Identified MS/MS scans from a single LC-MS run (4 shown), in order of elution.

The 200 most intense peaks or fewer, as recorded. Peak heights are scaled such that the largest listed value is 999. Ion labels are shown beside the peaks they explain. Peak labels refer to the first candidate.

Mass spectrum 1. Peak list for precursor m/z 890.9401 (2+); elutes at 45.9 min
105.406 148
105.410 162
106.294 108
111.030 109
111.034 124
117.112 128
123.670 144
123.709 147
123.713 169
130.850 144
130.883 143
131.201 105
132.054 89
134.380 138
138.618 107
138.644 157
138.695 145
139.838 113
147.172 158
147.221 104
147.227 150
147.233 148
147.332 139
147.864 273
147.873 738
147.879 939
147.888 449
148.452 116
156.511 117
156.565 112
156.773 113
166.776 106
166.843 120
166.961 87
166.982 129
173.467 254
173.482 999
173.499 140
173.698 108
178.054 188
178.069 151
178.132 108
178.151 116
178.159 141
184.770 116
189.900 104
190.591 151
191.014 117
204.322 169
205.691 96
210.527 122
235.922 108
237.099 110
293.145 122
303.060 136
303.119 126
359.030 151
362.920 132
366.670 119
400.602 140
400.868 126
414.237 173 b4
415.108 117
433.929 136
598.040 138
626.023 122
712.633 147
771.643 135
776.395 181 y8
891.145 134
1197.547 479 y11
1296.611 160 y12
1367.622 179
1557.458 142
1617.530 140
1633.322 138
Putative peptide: ATQIAVEYEGTDSIGAR
Reliability: 90%
Competing matches: none

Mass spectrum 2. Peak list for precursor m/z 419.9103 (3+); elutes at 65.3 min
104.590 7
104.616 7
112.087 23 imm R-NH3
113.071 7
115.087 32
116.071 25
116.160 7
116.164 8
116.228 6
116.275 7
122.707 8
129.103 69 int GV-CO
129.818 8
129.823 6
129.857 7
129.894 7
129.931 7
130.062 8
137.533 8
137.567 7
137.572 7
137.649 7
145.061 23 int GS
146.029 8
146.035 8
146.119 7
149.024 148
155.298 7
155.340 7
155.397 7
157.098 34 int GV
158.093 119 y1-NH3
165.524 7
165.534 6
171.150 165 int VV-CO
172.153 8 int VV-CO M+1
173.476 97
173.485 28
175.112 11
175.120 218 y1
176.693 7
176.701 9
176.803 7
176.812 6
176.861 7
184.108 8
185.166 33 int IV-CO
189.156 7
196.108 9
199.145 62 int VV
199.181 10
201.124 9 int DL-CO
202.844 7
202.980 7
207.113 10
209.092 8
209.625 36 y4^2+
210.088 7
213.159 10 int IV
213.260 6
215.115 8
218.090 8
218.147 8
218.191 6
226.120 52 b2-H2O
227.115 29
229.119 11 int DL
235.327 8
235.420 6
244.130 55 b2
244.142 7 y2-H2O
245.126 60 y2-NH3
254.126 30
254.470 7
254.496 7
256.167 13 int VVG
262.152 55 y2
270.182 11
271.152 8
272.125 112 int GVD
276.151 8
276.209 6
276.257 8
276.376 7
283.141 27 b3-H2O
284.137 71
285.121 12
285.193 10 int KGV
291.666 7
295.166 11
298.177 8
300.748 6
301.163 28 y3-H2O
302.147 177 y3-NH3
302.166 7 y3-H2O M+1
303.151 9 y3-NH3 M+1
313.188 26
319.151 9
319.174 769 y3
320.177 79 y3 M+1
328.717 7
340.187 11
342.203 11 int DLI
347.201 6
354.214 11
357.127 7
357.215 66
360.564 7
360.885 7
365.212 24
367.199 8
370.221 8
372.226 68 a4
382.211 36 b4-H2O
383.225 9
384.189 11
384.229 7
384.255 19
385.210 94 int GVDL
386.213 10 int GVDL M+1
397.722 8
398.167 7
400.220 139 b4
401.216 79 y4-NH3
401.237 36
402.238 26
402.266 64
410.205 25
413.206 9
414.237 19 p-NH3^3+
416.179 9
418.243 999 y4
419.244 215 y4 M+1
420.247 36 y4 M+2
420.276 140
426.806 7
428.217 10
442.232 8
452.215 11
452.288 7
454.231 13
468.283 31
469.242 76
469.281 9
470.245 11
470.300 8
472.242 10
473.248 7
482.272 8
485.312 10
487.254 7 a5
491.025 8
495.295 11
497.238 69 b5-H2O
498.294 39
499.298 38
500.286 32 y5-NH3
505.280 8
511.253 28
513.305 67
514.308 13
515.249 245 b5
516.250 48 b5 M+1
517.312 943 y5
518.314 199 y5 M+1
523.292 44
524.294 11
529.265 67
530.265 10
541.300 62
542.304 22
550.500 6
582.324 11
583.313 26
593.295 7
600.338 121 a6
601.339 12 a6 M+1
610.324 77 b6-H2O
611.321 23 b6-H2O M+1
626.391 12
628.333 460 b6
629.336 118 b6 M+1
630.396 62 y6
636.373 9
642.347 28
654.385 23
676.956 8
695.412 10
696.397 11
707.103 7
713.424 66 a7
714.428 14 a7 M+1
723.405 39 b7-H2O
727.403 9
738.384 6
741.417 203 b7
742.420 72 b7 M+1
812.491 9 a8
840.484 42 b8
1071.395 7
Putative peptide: DKGVDLIVVGSR
Reliability: 99%
Competing matches: none

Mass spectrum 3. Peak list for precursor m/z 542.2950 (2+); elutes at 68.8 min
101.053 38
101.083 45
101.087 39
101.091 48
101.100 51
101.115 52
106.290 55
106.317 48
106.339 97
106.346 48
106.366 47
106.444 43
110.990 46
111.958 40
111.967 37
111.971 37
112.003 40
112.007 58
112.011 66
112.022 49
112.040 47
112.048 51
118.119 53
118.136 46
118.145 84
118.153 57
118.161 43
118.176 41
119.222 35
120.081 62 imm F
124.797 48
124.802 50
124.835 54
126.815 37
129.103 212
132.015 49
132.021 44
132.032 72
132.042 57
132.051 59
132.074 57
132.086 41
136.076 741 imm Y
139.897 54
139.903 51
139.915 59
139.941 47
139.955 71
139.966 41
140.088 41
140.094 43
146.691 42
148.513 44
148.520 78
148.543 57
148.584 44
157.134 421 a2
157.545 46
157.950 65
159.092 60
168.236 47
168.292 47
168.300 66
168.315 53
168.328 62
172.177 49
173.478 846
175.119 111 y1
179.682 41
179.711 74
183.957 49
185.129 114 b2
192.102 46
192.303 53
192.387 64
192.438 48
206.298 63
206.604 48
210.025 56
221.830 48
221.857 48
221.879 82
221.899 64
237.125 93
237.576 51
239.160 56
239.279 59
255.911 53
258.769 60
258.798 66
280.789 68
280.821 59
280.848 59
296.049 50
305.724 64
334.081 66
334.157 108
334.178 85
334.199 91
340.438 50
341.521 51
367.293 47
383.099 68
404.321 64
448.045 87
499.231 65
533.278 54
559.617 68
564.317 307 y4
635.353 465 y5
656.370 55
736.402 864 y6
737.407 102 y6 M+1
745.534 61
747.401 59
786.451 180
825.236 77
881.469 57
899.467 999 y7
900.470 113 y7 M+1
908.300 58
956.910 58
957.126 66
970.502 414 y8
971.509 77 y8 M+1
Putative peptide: LAYTAFLER
Reliability: 99%
Competing matches: none

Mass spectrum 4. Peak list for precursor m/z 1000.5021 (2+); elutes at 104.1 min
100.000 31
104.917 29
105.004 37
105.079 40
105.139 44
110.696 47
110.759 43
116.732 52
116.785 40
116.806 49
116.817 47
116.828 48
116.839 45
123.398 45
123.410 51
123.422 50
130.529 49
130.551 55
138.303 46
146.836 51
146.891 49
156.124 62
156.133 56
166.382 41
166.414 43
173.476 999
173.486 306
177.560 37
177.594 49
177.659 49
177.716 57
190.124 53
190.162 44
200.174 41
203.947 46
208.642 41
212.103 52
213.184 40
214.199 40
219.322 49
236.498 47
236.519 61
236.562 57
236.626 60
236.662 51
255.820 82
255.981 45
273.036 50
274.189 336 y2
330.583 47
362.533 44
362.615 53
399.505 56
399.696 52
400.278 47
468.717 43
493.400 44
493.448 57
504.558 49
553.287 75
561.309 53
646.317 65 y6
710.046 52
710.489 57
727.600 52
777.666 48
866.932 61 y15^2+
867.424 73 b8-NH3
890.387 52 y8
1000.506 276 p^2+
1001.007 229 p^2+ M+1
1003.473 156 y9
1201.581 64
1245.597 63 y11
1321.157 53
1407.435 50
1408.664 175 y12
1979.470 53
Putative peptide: VPAPNLYELLEDDAADVR
Reliability: 90%
Competing matches: none

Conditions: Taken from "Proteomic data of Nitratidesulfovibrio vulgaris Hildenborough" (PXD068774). Organism of origin: Nitratidesulfovibrio vulgaris str. Hildenborough. Conditions of this sample: strain: Hildenborough DSM 644; material: whole cell pellet; treatment: no sulfamethoxazole; dose: 0 µM; medium: hydrogen, acetate, sulfate; time: day 31, late stationary phase; extract: tryptic digest of crude extract. The enzyme used for digestion was trypsin. Fragmentation by HCD; spectra measured on Orbitrap Fusion.